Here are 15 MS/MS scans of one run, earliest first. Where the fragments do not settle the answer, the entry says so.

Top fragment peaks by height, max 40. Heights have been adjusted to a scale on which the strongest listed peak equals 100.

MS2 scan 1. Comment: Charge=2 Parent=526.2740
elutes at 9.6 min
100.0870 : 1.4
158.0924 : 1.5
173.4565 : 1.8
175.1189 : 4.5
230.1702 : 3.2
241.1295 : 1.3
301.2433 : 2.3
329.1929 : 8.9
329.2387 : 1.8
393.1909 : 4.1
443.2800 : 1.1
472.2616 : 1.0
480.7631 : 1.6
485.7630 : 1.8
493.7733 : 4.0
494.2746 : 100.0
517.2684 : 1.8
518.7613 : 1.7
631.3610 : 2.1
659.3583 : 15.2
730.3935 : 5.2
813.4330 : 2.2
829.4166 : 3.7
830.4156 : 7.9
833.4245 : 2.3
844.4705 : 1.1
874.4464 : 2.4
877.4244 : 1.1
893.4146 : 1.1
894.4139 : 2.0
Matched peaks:
mz,ion
175.1189,y1
393.1909,y3
329.2387,b1
443.2800,b2
659.3583,b4
730.3935,b5
877.4244,b6
158.0924,y1-NH3
329.1929,y3-CH4SO
813.4330,b6-CH4SO
301.2433,a1
631.3610,a4
494.2746,prec-CH4SO^2
517.2684,prec-H2O^2
230.1702,intact tag
Best candidate: [TMT6plex]-VNTDAM[Oxidation]R
Confidence: confident
Cleavages seen: 5 of 6 | Measured neutral mass: 1050.533 Da | Order not shown by the fragments: T3-D4

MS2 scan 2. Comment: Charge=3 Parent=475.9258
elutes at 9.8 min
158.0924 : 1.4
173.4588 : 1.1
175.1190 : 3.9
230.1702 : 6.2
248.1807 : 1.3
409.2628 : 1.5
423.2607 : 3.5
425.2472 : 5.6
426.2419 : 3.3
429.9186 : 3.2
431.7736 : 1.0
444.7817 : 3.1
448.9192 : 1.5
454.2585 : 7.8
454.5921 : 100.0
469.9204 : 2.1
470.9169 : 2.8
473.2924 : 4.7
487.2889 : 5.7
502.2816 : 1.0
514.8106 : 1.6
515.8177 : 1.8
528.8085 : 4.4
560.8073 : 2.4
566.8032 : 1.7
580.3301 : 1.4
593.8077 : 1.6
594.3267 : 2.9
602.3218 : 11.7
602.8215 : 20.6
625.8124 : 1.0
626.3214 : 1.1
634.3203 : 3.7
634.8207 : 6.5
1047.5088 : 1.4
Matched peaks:
mz,ion
175.1190,y1
423.2607,b3^2
487.2889,b4^2
560.8073,b5^2
626.3214,b6^2
158.0924,y1-NH3
454.5921,prec-CH4SO^3
469.9204,prec-H2O^3
230.1702,intact tag
Best candidate: [TMT6plex]-EK[TMT6plex]EQM[Oxidation]MR
Confidence: likely
Other possibilities: [TMT6plex]-EK[TMT6plex]EQMM[Oxidation]R - unlikely
Measured neutral mass: 1424.756 Da

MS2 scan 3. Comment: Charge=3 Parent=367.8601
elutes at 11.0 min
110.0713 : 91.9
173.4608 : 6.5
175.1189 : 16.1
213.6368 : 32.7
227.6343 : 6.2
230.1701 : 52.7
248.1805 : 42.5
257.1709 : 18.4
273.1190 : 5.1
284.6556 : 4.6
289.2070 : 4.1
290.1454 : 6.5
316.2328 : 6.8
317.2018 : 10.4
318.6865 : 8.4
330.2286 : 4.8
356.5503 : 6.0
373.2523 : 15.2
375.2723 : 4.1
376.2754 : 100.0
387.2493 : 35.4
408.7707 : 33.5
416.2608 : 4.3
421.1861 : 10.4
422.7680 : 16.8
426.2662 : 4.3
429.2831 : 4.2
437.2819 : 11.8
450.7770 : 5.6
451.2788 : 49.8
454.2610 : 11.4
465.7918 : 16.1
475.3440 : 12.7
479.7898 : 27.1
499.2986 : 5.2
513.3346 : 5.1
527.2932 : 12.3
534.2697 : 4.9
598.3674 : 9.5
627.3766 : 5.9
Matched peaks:
mz,ion
175.1189,y1
290.1454,y2
421.1861,y3
534.2697,y4
317.2018,b1
454.2610,b2
227.6343,b2^2
284.6556,b3^2
273.1190,y2-NH3
289.2070,a1
426.2662,a2
110.0713,immonium H
230.1701,intact tag
Best candidate: [TMT6plex]-SHNLMDR
Confidence: confident
Cleavages seen: 6 of 6 | Measured neutral mass: 1100.558 Da | Order not shown by the fragments: none

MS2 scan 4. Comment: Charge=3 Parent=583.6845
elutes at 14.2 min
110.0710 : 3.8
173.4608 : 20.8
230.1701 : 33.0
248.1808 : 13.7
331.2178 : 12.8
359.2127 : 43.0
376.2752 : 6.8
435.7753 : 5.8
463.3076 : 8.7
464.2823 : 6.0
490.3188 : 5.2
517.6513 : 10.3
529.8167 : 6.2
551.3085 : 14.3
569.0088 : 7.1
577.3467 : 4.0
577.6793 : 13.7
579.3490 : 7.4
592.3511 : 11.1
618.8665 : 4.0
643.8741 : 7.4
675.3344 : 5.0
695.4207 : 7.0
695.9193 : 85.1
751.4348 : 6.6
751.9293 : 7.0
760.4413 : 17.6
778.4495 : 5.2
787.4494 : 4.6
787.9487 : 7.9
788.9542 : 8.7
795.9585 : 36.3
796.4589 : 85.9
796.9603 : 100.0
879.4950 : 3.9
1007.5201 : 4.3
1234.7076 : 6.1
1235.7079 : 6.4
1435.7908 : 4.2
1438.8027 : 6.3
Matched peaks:
mz,ion
376.2752,y1
463.3076,y2
592.3511,y3
778.4495,y5
879.4950,y6
695.9193,y9^2
464.2823,y9^3
359.2127,b1
435.7753,b4^2
529.8167,b6^2
579.3490,b7^2
643.8741,b8^2
760.4413,y5-H2O
331.2178,a1
577.6793,prec-H2O^3
230.1701,intact tag
Best candidate: [TMT6plex]-EPGK[TMT6plex]TSVESK[TMT6plex]
Confidence: confident
Cleavages seen: 7 of 9 | Measured neutral mass: 1748.032 Da | Order not shown by the fragments: P2-K4

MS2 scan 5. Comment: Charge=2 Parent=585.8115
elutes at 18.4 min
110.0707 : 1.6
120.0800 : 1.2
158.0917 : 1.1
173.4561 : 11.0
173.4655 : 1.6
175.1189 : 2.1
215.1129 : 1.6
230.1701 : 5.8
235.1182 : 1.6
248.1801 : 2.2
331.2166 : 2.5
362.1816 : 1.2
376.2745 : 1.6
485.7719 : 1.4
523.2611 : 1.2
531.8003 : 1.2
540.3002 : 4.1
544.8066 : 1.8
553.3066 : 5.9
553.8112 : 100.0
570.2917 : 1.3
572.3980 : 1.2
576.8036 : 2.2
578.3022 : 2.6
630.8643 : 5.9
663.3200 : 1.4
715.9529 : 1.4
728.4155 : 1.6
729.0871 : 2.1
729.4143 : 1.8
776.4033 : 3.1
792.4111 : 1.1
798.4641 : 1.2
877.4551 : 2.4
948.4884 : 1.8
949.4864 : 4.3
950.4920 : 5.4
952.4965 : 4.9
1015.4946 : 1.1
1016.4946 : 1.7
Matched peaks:
mz,ion
175.1189,y1
523.2611,y5
331.2166,b1
792.4111,b6
158.0917,y1-NH3
215.1129,y2-NH3
362.1816,y3-NH3
663.3200,y7-CH4SO
776.4033,y8-CH4SO
728.4155,b6-CH4SO
553.8112,prec-CH4SO^2
576.8036,prec-H2O^2
120.0800,immonium F
230.1701,intact tag
Best candidate: [TMT6plex]-TLGM[Oxidation]GSFGR
Confidence: probable
Cleavages seen: 4 of 8 | Measured neutral mass: 1169.608 Da | Order not shown by the fragments: L2-M4, G5-S6, F7-G8

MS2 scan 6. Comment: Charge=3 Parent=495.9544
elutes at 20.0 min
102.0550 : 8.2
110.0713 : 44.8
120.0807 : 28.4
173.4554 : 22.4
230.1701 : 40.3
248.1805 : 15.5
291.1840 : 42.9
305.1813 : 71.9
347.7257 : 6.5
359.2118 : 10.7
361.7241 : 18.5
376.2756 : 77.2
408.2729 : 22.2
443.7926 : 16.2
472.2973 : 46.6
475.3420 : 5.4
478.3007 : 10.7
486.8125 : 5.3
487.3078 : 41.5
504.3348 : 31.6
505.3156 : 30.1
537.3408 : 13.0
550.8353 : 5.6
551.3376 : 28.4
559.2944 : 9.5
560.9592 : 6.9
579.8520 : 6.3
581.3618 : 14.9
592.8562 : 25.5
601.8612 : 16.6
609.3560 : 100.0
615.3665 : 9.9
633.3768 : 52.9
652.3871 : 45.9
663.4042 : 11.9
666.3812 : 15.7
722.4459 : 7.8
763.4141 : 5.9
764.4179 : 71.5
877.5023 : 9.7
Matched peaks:
mz,ion
376.2756,y1
504.3348,y2
633.3768,y3
764.4179,y4
877.5023,y5
359.2118,b1
472.2973,b2
609.3560,b3
305.1813,b3^2
722.4459,b4
361.7241,b4^2
487.3078,y2-NH3
615.3665,y3-H2O
581.3618,a3
102.0550,immonium E
110.0713,immonium H
230.1701,intact tag
Best candidate: [TMT6plex]-ELHIMEQK[TMT6plex]
Confidence: confident
Cleavages seen: 7 of 7 | Measured neutral mass: 1484.841 Da | Order not shown by the fragments: none

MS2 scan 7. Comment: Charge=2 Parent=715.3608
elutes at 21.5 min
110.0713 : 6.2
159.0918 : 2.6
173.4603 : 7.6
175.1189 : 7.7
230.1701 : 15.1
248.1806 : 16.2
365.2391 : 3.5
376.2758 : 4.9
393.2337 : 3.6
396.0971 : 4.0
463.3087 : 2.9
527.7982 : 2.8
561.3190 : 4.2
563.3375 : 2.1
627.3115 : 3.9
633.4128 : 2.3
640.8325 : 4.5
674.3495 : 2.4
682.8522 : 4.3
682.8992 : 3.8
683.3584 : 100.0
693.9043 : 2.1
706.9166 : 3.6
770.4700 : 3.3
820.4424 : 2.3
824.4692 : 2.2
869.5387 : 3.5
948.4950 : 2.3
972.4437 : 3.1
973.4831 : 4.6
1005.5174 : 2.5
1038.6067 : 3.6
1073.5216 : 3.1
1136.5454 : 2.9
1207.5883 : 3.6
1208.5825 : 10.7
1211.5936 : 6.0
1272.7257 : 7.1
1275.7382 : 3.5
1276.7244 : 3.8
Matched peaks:
mz,ion
175.1189,y1
393.2337,b1
563.3375,b3
973.4831,y9-CH4SO
820.4424,b6-CH4SO
948.4950,b7-CH4SO
1005.5174,b8-CH4SO
365.2391,a1
683.3584,prec-CH4SO^2
159.0918,immonium W
230.1701,intact tag
Best candidate: [TMT6plex]-YGLSSM[Oxidation]QGWR
Confidence: probable
Cleavages seen: 3 of 9 | Measured neutral mass: 1428.707 Da | Order not shown by the fragments: G2-L3, S4-W9

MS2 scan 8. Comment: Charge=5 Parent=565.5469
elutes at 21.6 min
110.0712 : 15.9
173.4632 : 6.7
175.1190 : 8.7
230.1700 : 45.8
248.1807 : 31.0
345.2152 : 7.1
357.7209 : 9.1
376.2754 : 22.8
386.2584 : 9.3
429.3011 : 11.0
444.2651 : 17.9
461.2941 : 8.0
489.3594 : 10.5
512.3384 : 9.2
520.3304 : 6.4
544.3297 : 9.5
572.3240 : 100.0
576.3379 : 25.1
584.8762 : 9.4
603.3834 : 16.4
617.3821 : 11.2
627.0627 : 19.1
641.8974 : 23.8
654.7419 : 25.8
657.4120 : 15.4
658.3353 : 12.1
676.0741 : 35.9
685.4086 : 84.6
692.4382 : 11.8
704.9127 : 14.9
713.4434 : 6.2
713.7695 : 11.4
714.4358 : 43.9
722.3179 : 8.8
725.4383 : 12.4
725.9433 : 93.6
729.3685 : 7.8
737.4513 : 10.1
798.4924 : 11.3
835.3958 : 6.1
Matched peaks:
mz,ion
376.2754,y1
520.3304,y3
617.3821,y4
714.4358,y5
357.7209,y5^2
584.8762,y7^2
641.8974,y9^2
725.9433,y11^2
603.3834,y12^3
627.0627,y13^3
676.0741,y14^3
713.7695,y15^3
444.2651,b2
572.3240,b3
685.4086,b4
798.4924,b5
544.3297,a3
657.4120,a4
429.3011,AK[TMT6plex] internal
512.3384,GPK[TMT6plex] internal
576.3379,M[Oxidation]AK[TMT6plex] internal
737.4513,PAGGPK[TMT6plex] internal
230.1700,intact tag
Best candidate: [TMT6plex]-VDQIIM[Oxidation]AK[TMT6plex]PAGGPK[TMT6plex]PPSGK[TMT6plex]
Confidence: confident
Cleavages seen: 13 of 18 | Measured neutral mass: 2822.698 Da | Order not shown by the fragments: V1-D2, P9-A10, P13-K14, S17-G18

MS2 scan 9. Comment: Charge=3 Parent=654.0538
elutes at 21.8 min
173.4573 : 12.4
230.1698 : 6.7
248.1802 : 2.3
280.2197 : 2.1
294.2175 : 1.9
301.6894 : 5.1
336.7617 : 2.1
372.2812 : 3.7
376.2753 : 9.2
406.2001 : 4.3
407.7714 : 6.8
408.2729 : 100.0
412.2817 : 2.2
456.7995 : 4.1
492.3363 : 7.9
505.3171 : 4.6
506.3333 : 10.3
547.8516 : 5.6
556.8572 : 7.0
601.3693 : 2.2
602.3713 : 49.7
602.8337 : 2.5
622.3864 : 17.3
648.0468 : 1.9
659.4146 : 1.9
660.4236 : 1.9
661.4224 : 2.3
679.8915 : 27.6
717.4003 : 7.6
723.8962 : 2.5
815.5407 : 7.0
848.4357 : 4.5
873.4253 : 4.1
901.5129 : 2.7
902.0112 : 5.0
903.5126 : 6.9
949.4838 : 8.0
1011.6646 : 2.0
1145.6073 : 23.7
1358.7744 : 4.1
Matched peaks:
mz,ion
376.2753,y1
505.3171,y2
602.3713,y3
301.6894,y3^2
717.4003,y4
848.4357,y5
949.4838,y6
1145.6073,y8
294.2175,b1^2
815.5407,b3
408.2729,b3^2
456.7995,b4^2
1011.6646,b5
506.3333,b5^2
556.8572,b6^2
1358.7744,b8
679.8915,b8^2
547.8516,b6-H2O^2
648.0468,prec-H2O^3
230.1698,intact tag
Best candidate: [TMT6plex]-K[TMT6plex]IDPVTMDPEK[TMT6plex]
Confidence: confident
Cleavages seen: 9 of 10 | Measured neutral mass: 1959.140 Da | Order not shown by the fragments: I2-D3

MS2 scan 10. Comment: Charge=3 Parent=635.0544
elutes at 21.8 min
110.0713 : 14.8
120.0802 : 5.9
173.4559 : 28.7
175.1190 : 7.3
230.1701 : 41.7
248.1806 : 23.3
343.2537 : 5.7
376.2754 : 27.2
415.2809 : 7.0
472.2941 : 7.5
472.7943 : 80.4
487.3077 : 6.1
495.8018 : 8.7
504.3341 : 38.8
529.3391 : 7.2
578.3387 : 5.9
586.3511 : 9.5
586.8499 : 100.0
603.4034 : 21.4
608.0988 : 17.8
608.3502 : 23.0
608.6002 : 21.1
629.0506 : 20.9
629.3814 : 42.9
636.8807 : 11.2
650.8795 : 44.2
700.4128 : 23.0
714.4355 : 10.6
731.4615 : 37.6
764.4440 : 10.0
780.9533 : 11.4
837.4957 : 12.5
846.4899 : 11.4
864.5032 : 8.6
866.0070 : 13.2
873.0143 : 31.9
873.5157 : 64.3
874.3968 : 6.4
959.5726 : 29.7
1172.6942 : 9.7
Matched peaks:
mz,ion
376.2754,y1
504.3341,y2
603.4034,y3
731.4615,y4
846.4899,y5
959.5726,y6
780.9533,y9^2
343.2537,b1
415.2809,b3^2
472.7943,b4^2
529.3391,b5^2
1172.6942,b6
586.8499,b6^2
650.8795,b7^2
700.4128,b8^2
764.4440,b9^2
487.3077,y2-NH3
714.4355,y4-NH3
578.3387,b6-NH3^2
629.0506,prec-H2O^3
629.3814,prec-NH3^3
230.1701,intact tag
Best candidate: [TMT6plex]-IK[TMT6plex]EDLDQVQK[TMT6plex]
Confidence: confident
Cleavages seen: 8 of 9 | Measured neutral mass: 1902.141 Da | Order not shown by the fragments: K2-E3

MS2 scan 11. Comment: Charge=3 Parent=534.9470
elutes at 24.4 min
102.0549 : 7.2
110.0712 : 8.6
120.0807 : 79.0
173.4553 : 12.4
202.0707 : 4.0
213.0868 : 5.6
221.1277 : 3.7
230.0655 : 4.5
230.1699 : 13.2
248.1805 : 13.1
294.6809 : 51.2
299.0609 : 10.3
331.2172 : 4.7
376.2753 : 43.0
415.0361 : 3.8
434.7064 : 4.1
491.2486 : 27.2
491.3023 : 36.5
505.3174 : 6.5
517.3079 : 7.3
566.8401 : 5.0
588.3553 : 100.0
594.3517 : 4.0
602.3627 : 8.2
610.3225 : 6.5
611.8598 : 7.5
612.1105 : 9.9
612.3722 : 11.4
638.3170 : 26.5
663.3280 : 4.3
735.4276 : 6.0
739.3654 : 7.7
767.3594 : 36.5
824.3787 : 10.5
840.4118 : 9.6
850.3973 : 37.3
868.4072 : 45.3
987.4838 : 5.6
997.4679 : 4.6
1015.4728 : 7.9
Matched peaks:
mz,ion
376.2753,y1
491.3023,y2
588.3553,y3
294.6809,y3^2
735.4276,y4
331.2172,b1
491.2486,b2
638.3170,b3
767.3594,b4
868.4072,b5
1015.4728,b6
850.3973,b5-H2O
997.4679,b6-H2O
610.3225,a3
739.3654,a4
840.4118,a5
987.4838,a6
213.0868,PD internal
102.0549,immonium E
120.0807,immonium F
230.1699,intact tag
Best candidate: [TMT6plex]-TC[Carbamidomethyl]FETFPDK[TMT6plex]
Confidence: confident
Cleavages seen: 8 of 8 | Measured neutral mass: 1601.819 Da | Order not shown by the fragments: none

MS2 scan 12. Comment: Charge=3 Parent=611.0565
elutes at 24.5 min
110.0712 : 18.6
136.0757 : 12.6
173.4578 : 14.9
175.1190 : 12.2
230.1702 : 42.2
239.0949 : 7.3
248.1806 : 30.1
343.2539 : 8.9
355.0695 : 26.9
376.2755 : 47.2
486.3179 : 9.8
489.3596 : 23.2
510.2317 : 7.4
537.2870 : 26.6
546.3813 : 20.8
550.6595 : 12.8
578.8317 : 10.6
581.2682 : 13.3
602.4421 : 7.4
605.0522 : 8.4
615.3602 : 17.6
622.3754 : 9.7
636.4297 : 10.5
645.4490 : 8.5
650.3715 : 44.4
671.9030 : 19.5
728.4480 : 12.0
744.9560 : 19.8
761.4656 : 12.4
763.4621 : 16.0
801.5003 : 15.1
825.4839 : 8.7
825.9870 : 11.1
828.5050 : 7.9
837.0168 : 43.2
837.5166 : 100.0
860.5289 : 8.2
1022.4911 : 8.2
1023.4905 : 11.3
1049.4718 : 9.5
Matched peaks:
mz,ion
376.2755,y1
489.3596,y2
602.4421,y3
860.5289,y5
744.9560,y9^2
343.2539,b1
486.3179,b5^2
615.3602,b7^2
671.9030,b8^2
728.4480,b9^2
605.0522,prec-H2O^3
230.1702,intact tag
Best candidate: [TMT6plex]-IAK[TMT6plex]AEEELIK[TMT6plex]
Confidence: confident
Cleavages seen: 5 of 9 | Measured neutral mass: 1830.148 Da | Order not shown by the fragments: A2-E5

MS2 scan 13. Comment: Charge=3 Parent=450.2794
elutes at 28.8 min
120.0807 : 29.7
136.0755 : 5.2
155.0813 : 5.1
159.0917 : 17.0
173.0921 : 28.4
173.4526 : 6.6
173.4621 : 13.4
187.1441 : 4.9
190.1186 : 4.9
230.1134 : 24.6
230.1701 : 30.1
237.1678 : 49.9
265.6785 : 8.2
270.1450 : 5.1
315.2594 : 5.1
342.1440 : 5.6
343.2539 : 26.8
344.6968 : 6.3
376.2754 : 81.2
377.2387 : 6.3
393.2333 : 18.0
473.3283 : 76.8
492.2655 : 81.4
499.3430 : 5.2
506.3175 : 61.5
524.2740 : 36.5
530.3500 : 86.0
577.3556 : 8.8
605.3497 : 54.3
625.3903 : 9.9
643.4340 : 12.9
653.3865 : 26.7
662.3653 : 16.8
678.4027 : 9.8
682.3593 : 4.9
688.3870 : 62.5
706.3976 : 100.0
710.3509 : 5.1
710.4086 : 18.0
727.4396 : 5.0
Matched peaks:
mz,ion
376.2754,y1
473.3283,y2
237.1678,y2^2
530.3500,y3
265.6785,y3^2
643.4340,y4
377.2387,b1
492.2655,b2
605.3497,b3
706.3976,b4
688.3870,b4-H2O
577.3556,a3
678.4027,a4
155.0813,GP internal
120.0807,immonium F
230.1701,intact tag
Best candidate: [TMT6plex]-FDITIGPK[TMT6plex]
Confidence: confident
Cleavages seen: 7 of 7 | Measured neutral mass: 1347.816 Da | Order not shown by the fragments: none

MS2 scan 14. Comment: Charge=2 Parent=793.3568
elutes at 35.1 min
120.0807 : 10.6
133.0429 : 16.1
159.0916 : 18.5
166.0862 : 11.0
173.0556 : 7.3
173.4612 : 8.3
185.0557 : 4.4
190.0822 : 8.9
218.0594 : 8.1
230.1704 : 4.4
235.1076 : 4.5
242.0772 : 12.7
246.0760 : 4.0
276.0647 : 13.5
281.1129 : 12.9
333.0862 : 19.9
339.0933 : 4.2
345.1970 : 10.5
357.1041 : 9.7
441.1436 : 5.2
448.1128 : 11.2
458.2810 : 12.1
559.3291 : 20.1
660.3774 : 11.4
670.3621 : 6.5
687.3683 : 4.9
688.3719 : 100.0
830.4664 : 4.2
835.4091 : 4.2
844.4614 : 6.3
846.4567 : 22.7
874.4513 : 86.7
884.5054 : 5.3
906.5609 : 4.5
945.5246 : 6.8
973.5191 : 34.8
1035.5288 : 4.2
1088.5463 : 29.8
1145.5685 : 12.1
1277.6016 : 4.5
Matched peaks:
mz,ion
166.0862,y1
281.1129,y2
441.1436,y3
345.1970,b1
458.2810,b2
559.3291,b3
688.3719,b4
874.4513,b5
973.5191,b6
1088.5463,b7
1145.5685,b8
670.3621,b4-H2O
660.3774,a4
846.4567,a5
945.5246,a6
173.0556,DG internal
218.0594,GC[Carbamidomethyl] internal
276.0647,C[Carbamidomethyl]D internal
333.0862,DGC[Carbamidomethyl] internal
448.1128,DGC[Carbamidomethyl]D internal
120.0807,immonium F
133.0429,immonium C(cam)
159.0916,immonium W
230.1704,intact tag
Best candidate: [TMT6plex]-DLTEWVDGC[Carbamidomethyl]DF
Confidence: confident
Cleavages seen: 10 of 10 | Measured neutral mass: 1584.699 Da | Order not shown by the fragments: none

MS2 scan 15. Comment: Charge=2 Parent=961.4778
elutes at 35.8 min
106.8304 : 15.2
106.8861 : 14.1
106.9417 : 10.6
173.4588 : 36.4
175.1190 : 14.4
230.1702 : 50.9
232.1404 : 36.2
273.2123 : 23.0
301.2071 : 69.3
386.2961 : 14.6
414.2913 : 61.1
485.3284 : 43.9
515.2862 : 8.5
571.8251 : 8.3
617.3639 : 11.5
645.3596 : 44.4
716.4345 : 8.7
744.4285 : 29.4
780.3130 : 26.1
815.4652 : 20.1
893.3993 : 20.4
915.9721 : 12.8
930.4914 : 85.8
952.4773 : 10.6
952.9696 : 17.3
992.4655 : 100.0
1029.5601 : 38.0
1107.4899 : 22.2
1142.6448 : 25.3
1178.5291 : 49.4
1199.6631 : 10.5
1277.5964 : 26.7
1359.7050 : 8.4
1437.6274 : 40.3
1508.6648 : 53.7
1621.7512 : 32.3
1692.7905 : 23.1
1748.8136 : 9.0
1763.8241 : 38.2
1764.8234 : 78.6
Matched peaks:
mz,ion
175.1190,y1
232.1404,y2
780.3130,y7
893.3993,y8
992.4655,y9
1107.4899,y10
1178.5291,y11
1277.5964,y12
1437.6274,y13
1508.6648,y14
1621.7512,y15
301.2071,b1
414.2913,b2
485.3284,b3
645.3596,b4
744.4285,b5
815.4652,b6
930.4914,b7
1029.5601,b8
1142.6448,b9
1199.6631,b10
1359.7050,b11
273.2123,a1
386.2961,a2
617.3639,a4
716.4345,a5
952.4773,prec-H2O^2
952.9696,prec-NH3^2
230.1702,intact tag
Best candidate: [TMT6plex]-ALAC[Carbamidomethyl]VADVLGC[Carbamidomethyl]MAEGR
Confidence: confident
Cleavages seen: 13 of 15 | Measured neutral mass: 1920.941 Da | Order not shown by the fragments: M12-E14

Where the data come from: Material from Homo sapiens was analysed. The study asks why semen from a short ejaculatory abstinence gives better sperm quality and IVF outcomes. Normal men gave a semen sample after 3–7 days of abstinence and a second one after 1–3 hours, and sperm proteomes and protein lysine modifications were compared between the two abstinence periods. Experimental condition: material: sperm from semen; clinical group: normal. The sample was digested using trypsin. How were the spectra acquired? On Orbitrap Fusion, using HCD.